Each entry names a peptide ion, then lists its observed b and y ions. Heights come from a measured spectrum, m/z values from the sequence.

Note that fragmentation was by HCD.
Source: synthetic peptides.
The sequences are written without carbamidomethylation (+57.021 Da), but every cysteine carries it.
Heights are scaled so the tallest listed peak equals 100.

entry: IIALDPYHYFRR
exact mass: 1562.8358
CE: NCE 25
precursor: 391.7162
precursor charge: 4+
|Peak m/z|height (%)|assignment|
|:-:|:-:|:-:|
|175.119|3|y1|
|227.175|5|b2|
|298.213|1|b3|
|346.847|12|y7+++|
|385.189|2|y8+++|
|389.709|5|y5++|
|446.563|2|y10+++|
|471.241|6|y6++|
|519.767|100|y7++|
|577.281|39|y8++|
|633.823|20|y9++|
|669.341|17|y10++|
$$$$

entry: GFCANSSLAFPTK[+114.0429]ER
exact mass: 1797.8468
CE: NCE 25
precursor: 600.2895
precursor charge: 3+
|Peak m/z|height (%)|assignment|
|:-:|:-:|:-:|
|175.119|3|y1|
|205.097|9|b2|
|365.128|10|b3|
|372.704|43|y5++|
|446.238|12|y6++|
|481.756|2|y7++|
|625.330|2|y10++|
|647.347|6|y4|
|682.352|4|y11++|
|717.870|12|y12++|
|724.272|2|b7|
|744.400|100|y5|
|797.886|23|y13++|
|837.356|2|b8|
|891.468|23|y6|
|908.393|10|b9|
|962.505|22|y7|
|1055.462|2|b10|
|1075.589|5|y8|
|1162.621|3|y9|
$$$$

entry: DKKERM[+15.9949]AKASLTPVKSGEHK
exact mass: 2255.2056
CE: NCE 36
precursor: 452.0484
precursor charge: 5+
|Peak m/z|height (%)|assignment|
|:-:|:-:|:-:|
|147.113|51|y1|
|235.622|1|y4++|
|244.129|11|b2|
|279.138|22|y5++|
|284.172|34|y2|
|294.500|16|y8+++|
|328.182|3|y9+++|
|329.188|3|b5++|
|335.183|6|b8+++|
|343.185|12|y6++|
|358.862|5|b9+++|
|372.224|8|b3|
|387.873|2|b10+++|
|392.719|8|y7++|
|413.214|2|y3|
|425.568|8|b11+++|
|441.246|100|y8++|
|459.250|10|b12+++|
|461.265|5|y13+++|
|470.236|12|y4|
|491.601|11|b13+++|
|491.769|26|y9++|
|537.790|7|b9++|
|548.311|4|y10++|
|557.268|56|y5|
|567.322|5|b15+++|
|581.306|8|b10++|
|591.828|6|y11++|
|615.340|4|b17+++|
|627.346|4|y12++|
|637.848|6|b11++|
|657.368|2|b5|
|685.363|26|y6|
|688.372|12|b12++|
|784.431|7|y7|
|881.484|4|y8|
$$$$

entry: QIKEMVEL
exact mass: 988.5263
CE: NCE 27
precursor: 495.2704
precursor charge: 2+
|Peak m/z|height (%)|assignment|
|:-:|:-:|:-:|
|132.102|100|y1|
|242.150|7|b2|
|261.145|17|y2|
|429.723|12|b7++|
|499.287|11|b4|
|630.328|26|b5|
|729.396|41|b6|
|748.391|20|y6|
|858.439|26|b7|
$$$$

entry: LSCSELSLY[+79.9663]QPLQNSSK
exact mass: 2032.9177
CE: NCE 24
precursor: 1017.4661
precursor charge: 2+
|Peak m/z|height (%)|assignment|
|:-:|:-:|:-:|
|147.113|2|y1|
|234.145|3|y2|
|321.177|10|y3|
|361.154|3|b3|
|435.220|26|y4|
|448.186|2|b4|
|563.278|26|y5|
|577.229|28|b5|
|672.813|2|y11++|
|676.362|2|y6|
|690.313|29|b6|
|773.415|100|y7|
|777.345|12|b7|
|890.429|13|b8|
|901.474|33|y8|
|917.408|16|y15++|
|960.924|3|y16++|
|1133.458|21|b9|
|1144.503|78|y9|
|1257.588|36|y10|
|1261.517|24|b10|
|1344.620|90|y11|
|1457.704|33|y12|
|1471.654|7|b12|
|1586.746|3|y13|
|1599.712|2|b13|
|1673.778|7|y14|
$$$$

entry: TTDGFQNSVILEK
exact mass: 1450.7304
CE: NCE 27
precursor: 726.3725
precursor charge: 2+
|Peak m/z|height (%)|assignment|
|:-:|:-:|:-:|
|147.113|35|y1|
|203.103|68|b2|
|276.155|46|y2|
|318.130|23|b3|
|375.151|24|b4|
|389.239|98|y3|
|465.766|6|y8++|
|502.324|60|y4|
|522.219|16|b5|
|567.811|2|y10++|
|601.392|18|y5|
|625.325|19|y11++|
|650.278|9|b6|
|675.849|18|y12++|
|688.424|40|y6|
|764.321|4|b7|
|802.467|89|y7|
|851.353|4|b8|
|930.525|100|y8|
|950.421|7|b9|
|1063.505|7|b10|
|1077.594|31|y9|
|1134.615|59|y10|
|1176.589|4|b11|
|1249.642|95|y11|
|1305.632|2|b12|
|1350.690|3|y12|
$$$$

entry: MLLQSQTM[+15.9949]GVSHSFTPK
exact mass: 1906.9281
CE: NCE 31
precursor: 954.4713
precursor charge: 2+
|Peak m/z|height (%)|assignment|
|:-:|:-:|:-:|
|147.113|13|y1|
|244.166|74|y2|
|245.132|100|b2|
|345.213|17|y3|
|358.216|30|b3|
|486.274|13|b4|
|492.282|7|y4|
|579.314|22|y5|
|711.838|10|y13++|
|716.373|19|y6|
|775.867|13|y14++|
|803.405|32|y7|
|832.409|15|y15++|
|959.495|35|y9|
|1106.530|14|y10|
|1207.578|15|y11|
|1335.636|9|y12|
|1422.668|36|y13|
|1550.727|7|y14|
|1664.777|11|b15|
$$$$

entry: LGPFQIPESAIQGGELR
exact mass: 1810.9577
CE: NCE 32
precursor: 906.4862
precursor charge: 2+
|Peak m/z|height (%)|assignment|
|:-:|:-:|:-:|
|175.119|1|y1|
|268.166|2|b3|
|288.203|3|y2|
|415.234|2|b4|
|531.289|2|y5|
|543.293|8|b5|
|578.801|2|y11++|
|656.377|5|b6|
|659.347|2|y6|
|772.431|2|y7|
|843.468|2|y8|
|930.500|4|y9|
|1059.543|2|y10|
|1156.596|100|y11|
|1269.680|14|y12|
|1397.738|5|y13|
|1544.807|1|y14|
$$$$